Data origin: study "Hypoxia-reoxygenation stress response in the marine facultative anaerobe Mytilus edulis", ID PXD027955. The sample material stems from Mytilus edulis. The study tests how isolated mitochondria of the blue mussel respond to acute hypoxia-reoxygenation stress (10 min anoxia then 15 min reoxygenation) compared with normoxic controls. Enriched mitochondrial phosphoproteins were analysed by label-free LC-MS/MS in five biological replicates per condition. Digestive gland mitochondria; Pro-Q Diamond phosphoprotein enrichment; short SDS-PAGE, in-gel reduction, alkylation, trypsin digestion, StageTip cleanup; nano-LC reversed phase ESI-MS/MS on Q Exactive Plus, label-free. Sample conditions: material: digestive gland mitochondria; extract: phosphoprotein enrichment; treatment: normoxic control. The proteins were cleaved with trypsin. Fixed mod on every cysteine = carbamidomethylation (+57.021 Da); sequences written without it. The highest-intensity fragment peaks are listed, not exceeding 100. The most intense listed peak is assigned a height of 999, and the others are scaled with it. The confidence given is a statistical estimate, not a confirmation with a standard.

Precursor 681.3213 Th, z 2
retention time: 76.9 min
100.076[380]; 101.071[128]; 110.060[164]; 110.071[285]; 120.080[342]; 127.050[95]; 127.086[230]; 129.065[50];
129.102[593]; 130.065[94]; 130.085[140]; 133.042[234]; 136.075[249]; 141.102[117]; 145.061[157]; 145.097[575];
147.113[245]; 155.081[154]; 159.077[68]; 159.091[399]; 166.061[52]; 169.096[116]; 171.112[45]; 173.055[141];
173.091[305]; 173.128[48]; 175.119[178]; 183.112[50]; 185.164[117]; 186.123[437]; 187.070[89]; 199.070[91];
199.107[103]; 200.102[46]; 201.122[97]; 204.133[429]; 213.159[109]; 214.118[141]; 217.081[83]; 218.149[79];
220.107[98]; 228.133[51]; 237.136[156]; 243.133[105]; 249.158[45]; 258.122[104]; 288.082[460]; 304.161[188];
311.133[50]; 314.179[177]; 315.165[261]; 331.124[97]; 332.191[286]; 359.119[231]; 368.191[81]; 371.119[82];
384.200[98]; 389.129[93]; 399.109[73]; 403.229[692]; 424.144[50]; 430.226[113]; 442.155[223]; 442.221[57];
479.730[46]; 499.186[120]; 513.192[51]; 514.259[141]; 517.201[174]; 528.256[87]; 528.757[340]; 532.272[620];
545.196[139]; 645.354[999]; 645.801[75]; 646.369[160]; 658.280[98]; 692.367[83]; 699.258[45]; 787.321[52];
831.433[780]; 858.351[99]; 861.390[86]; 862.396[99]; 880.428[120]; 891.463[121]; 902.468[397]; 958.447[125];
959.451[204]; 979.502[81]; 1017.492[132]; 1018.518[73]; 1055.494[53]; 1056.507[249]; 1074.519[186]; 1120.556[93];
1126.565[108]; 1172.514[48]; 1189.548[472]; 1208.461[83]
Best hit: ATN[+0.9840]GDAWLEAQGK
Certainty: 99%
Molecular formula: C58H88N16O22
Monoisotopic mass: 1360.6259 Da
Bond coverage: 12 of 12
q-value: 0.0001
From protein: DnaK (MEDL_37204, A0A8S3T4L3)
Location: 145-157
Precursor neutral mass: 1360.628 Da
Order taken from the database: none
Fragment annotation:
101.071  imm. Q
129.102  y(1)-H2O
130.085  y(1)-NH3
145.061  int N[+0.9840]G-CO
145.097  a(2)
147.113  y(1)
155.081  b(2)-H2O
159.077  int DA-CO
159.091  imm. W
173.055  int N[+0.9840]G
173.091  b(2)
186.123  y(2)-H2O
187.070  int DA
199.070  int TN[+0.9840]-H2O
200.102  int AQ
204.133  y(2)
217.081  int TN[+0.9840]
243.133  int LE
258.122  int AW
288.082  int N[+0.9840]GD
314.179  y(6)-H2O 2+
315.165  y(3)-NH3
332.191  y(3)
359.119  int N[+0.9840]GDA
389.129  int TN[+0.9840]GD
403.229  y(4)
442.155  b(5)-H2O
513.192  b(6)-H2O
514.259  y(5)-H2O
528.757  y(10)-H2O 2+
532.272  y(5)
645.354  y(6)
645.801  y(12) 2+
831.433  y(7)
902.468  y(8)
1017.492  y(9)
1056.507  y(10)-H2O
1074.519  y(10)
1172.514  y(11)-NH3
1189.548  y(11)